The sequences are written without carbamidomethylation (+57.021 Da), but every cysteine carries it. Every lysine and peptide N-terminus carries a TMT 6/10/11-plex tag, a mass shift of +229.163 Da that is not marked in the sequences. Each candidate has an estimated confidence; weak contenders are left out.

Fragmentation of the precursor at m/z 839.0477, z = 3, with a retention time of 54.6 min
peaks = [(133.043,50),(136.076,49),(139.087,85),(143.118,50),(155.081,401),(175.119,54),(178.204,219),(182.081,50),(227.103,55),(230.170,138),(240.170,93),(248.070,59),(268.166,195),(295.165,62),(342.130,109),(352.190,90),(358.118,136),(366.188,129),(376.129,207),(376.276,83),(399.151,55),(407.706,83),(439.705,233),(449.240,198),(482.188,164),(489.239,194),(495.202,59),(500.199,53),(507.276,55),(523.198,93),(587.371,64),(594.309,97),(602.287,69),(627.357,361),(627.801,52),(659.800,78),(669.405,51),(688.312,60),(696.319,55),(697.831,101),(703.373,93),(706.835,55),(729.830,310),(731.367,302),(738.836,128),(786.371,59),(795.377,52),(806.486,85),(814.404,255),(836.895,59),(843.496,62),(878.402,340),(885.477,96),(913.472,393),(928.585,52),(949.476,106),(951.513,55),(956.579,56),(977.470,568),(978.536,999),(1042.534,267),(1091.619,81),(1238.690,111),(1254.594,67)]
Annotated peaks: 133.043 imm C(cam), 136.076 imm Y, 182.081 y1, 230.170 tag ion, 268.166 int PGI, 295.165 y2, 342.130 int PED, 352.190 y3, 366.188 b4++, 399.151 int PEDG, 439.705 b5++, 449.240 y4, 489.239 b6++, 500.199 int PEDGT, 507.276 b2, 594.309 b3, 602.287 b8++, 659.800 b9++, 688.312 b10++, 703.373 a4, 729.830 b11-H2O++, 731.367 b4, 738.836 b11++, 786.371 b12-H2O++, 795.377 b12++, 814.404 b5-CH4SO, 836.895 b13-H2O++, 878.402 b5, 913.472 b6-CH4SO, 949.476 a6, 977.470 b6, 1254.594 b9-CH4SO
Best hit: YNSHM(+15.99)VPEDGTLTCSEPGIY
Chance of being right: 99%
Competing matches: none
Modifications: oxidation on M5
Theoretical neutral mass: 2514.1246 Da
Mass error: -1.3 ppm
Cleavages seen: 14 of 19
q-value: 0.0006
Taxon: Mus musculus
Measured neutral mass: 2514.121 Da
Cleavage: one end was not made by the enzyme

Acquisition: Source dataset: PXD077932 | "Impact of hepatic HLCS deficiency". The analysed material came from Mus musculus. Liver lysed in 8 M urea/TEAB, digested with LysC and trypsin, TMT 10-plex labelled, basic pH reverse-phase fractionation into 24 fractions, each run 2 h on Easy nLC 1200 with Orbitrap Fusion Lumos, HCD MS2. Sample conditions: run type: fraction series; material: liver; genotype: Hlcs floxed; time: 24 h fasted; tmt mix: eGFP-injected control and iCre-injected Hlcs liver knockout; fraction: 11. Peptides were produced with trypsin as the protease. Run on Orbitrap Fusion Lumos, fragmented with HCD.